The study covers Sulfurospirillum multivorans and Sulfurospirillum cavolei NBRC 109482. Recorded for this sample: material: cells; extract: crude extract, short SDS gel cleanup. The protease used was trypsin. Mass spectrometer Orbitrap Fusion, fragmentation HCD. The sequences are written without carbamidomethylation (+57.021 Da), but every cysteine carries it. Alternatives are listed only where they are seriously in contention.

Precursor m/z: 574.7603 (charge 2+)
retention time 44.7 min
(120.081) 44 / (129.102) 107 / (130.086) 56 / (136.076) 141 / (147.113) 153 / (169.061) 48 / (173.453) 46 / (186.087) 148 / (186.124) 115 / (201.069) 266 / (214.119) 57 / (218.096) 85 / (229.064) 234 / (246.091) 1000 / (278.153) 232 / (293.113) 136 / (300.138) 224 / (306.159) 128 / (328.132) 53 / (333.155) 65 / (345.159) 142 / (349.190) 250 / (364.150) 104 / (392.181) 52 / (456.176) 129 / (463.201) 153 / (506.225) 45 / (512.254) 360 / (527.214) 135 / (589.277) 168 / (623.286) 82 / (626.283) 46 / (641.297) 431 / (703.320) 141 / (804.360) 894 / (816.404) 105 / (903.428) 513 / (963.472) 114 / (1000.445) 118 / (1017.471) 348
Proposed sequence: MNVYEYAMK
Conf.: 99%
Modified residues: none
Elemental formula: C51H77N11O15S2
Calculated monoisotopic mass: 1147.5042 Da
Precursor mass error: +1.6 ppm
Cleavages seen: 8 of 8
Protein's organism: Sulfurospirillum multivorans
Order not shown by the fragments: none
Peaks accounted for: 129.102 [y1-H2O]; 130.086 [y1-NH3]; 136.076 [imm(Y)]; 147.113 [y1]; 186.124 [internal NV-CO]; 214.119 [internal NV]; 218.096 [a2]; 229.064 [b2-NH3]; 246.091 [b2]; 278.153 [y2]; 293.113 [internal YE]; 328.132 [b3-NH3]; 345.159 [b3]; 349.190 [y3]; 364.150 [internal EYA]; 392.181 [internal VYE]; 456.176 [internal YEY]; 506.225 [internal NVYE]; 512.254 [y4]; 527.214 [internal YEYA]; 623.286 [y5-H2O]; 641.297 [y5]; 804.360 [y6]; 903.428 [y7]; 1000.445 [y8-NH3]; 1017.471 [y8]
Another precursor seems to contribute: GQFLNPADMR (2+, m/z 574.78): 186.087 [b2]; 306.159 [y2]; 333.155 [b3]; 589.277 [y5]; 703.320 [y6]; 816.404 [y7]; 963.472 [y8]